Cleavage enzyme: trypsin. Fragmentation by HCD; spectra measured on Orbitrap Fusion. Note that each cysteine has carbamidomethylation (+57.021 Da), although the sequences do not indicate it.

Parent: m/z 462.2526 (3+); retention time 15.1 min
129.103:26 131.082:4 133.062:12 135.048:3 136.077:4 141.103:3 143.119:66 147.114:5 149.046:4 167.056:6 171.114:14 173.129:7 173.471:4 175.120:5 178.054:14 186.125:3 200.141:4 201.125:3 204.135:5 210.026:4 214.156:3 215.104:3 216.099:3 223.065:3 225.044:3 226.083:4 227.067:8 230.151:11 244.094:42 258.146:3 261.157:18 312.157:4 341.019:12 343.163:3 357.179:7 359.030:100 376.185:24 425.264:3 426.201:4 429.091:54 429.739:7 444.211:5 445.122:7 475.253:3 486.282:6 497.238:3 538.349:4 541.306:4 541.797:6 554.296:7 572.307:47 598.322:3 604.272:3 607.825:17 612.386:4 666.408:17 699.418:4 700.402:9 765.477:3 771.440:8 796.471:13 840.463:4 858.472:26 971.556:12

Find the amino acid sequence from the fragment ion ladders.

Taking the precursor at m/z 462.2526 with its charge of 3+, we get a neutral mass of 1383.736 Da.

y ladder (C-terminus first), start = water + proton (19.018):
y1 147.114: +128.096 = K
y2 204.135: +57.021 = G
y3 261.157: +57.022 = G
y4 376.185: +115.028 = possibly D
y5 475.253: +99.068 = V
y6 572.307: +97.054 = P
y7 700.402: +128.095 = K
y8 771.440: +71.038 = A
y9 858.472: +87.032 = S
y10 971.556: +113.084 = L/I
What remains between the final y ion and the whole peptide (MH+)? 413.19 = a gap, not read here

Sequence with mass gaps: <413.19>LSAKPV<115.028>GGK. I and L are not distinguished.

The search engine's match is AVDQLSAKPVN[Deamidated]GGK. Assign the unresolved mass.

- AVDQ: calculated 413.191, observed 413.19
- N[Deamidated]: calculated 115.027, observed 115.028
The peptide's calculated mass is 1383.736 Da.

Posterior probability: 99%
Identified fragments: y1-H2O (129.103), y3(2+) (131.082), a2 (143.119), y1 (147.114), b2 (171.114), internal-LS-CO (173.129), y2-H2O (186.125), internal-AK (200.141), internal-LS (201.125), y2 (204.135), internal-VD (215.104), internal-DQ-CO (216.099), internal-DQ (244.094), a3 (258.146), y3 (261.157), internal-PVN[Deamidated] (312.157), internal-VDQ (343.163), internal-DQL (357.179), y4 (376.185), internal-PVN[Deamidated]GG (426.201), y9(2+) (429.739), internal-DQLS (444.211), y5 (475.253), y10(2+) (486.282), y11-H2O(2+) (541.306), y11-NH3(2+) (541.797), b11-NH3(2+) (554.296), y6 (572.307), y12(2+) (607.825), y7 (700.402), y8 (771.440), y9-H2O (840.463), y9 (858.472), y10 (971.556)